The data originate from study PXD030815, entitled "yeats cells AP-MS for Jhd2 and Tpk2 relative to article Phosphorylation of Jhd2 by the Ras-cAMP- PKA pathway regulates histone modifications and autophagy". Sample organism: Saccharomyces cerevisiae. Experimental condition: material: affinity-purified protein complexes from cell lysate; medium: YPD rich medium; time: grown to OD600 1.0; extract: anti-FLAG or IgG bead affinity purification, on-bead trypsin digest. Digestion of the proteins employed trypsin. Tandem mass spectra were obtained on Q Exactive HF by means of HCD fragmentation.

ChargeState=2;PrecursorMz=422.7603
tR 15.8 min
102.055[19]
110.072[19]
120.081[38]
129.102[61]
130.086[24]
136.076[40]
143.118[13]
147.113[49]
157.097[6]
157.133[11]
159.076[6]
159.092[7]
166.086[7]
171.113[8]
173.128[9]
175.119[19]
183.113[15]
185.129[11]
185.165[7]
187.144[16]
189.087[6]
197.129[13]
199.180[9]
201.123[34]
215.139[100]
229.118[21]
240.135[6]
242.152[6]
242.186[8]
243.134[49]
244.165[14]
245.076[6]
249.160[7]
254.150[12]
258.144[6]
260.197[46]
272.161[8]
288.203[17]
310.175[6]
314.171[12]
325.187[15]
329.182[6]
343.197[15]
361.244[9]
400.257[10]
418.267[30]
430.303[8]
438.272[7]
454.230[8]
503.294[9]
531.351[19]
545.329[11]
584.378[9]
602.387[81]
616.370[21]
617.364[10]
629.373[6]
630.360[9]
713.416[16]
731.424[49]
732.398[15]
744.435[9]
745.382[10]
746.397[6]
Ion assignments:
147.113 y_1
260.197 y_2
361.244 y_3
418.267 y_4
531.351 y_5
602.387 y_6
731.424 y_7
243.134 b_2
314.171 b_3
129.102 y_1-H2O
130.086 y_1-NH3
242.186 y_2-H2O
400.257 y_4-H2O
201.123 y_4-NH3++
584.378 y_6-H2O
713.416 y_7-H2O
215.139 a_2
143.118 int LG-CO
157.133 int AL-CO
159.076 int GT
171.113 int LG
185.129 int AL
242.152 int ALG
254.150 int LGT-H2O
272.161 int LGT
343.197 int ALGT
102.055 imm E
Candidate: LEALGTLK
Match confidence: 99%
Intensity explained: 62% | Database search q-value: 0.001 | Organism: Saccharomyces cerevisiae | Measured neutral mass: 843.506 Da